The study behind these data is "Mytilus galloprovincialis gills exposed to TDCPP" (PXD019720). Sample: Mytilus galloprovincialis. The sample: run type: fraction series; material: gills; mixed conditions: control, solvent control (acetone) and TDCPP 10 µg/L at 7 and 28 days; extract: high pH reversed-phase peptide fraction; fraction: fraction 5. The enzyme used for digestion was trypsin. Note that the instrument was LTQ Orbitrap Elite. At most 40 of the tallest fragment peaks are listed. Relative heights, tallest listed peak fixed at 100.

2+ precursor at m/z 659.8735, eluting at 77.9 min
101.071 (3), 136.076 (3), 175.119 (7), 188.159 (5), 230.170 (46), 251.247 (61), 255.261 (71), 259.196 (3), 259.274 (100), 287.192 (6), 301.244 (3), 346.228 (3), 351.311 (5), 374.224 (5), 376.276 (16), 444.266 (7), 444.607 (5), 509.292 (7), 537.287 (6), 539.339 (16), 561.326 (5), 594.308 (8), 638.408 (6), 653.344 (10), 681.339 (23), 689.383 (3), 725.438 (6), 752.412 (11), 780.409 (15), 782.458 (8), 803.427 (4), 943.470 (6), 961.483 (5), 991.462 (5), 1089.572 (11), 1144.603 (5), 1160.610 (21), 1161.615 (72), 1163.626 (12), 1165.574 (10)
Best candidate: [TMT6plex]-GSYGSVYK[TMT6plex], probability 99%
Mods: a TMT 6/10/11-plex tag on the N-terminus and a TMT 6/10/11-plex tag on K8 | Calculated monoisotopic mass: 1317.7334 Da | Error: -0.8 ppm | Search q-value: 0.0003 | Organism: Mytilus galloprovincialis | Measured neutral mass: 1317.732 Da | Residues whose order the peaks leave open: none
Interpreted peaks:
136.076 → Imm-Y
230.170 → whole tag
259.196 → a1
287.192 → b1
346.228 → a2
374.224 → b2
376.276 → y1
509.292 → a3
537.287 → b3
539.339 → y2
594.308 → b4
638.408 → y3
653.344 → a5
681.339 → b5
725.438 → y4
752.412 → a6
780.409 → b6
782.458 → y5
943.470 → b7